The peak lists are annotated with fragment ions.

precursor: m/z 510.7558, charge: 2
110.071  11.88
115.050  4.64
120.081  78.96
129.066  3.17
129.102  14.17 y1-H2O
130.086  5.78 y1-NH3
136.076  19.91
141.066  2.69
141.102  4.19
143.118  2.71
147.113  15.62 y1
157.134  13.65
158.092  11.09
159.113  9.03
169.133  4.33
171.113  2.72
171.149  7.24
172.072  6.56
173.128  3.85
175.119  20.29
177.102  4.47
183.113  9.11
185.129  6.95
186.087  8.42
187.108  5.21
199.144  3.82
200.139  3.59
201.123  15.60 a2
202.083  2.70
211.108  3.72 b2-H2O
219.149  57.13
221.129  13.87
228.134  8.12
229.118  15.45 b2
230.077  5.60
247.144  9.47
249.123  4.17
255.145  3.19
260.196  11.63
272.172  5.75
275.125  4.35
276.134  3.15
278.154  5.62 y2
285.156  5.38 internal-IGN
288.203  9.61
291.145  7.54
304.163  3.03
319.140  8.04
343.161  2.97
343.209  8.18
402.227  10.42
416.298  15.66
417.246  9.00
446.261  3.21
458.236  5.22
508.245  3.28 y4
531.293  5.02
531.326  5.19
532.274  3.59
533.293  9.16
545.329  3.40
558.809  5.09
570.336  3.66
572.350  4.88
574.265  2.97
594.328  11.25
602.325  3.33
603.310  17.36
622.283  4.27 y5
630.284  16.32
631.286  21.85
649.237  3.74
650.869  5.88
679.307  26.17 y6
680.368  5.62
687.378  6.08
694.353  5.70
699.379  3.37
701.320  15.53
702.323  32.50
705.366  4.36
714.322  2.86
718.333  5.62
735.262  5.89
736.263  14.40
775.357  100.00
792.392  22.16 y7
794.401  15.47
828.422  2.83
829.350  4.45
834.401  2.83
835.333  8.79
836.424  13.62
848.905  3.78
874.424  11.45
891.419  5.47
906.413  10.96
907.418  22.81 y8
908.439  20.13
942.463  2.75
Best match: LDIGNTEMK (99%)
Modifications: none; Formula: C42H73N11O16S; Theoretical neutral mass: 1019.4957 Da; Precursor error: +1.3 ppm; Intensity explained: 15%; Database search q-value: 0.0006; From protein: B-cell receptor-associated protein 31 (Bcap31, Q61335); Location: 168-176; Order not fixed by the main ion series: T6-E7

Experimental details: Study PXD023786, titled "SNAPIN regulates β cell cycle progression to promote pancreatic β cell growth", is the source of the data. The sample was obtained from Mus musculus. Experimental condition: strain: Min6; material: pancreatic beta cell line cells; treatment: anti-Flag pull-down; extract: Flag immunoprecipitation eluate. Protease used: trypsin. Instrument: Orbitrap Fusion Lumos; fragmentation: HCD.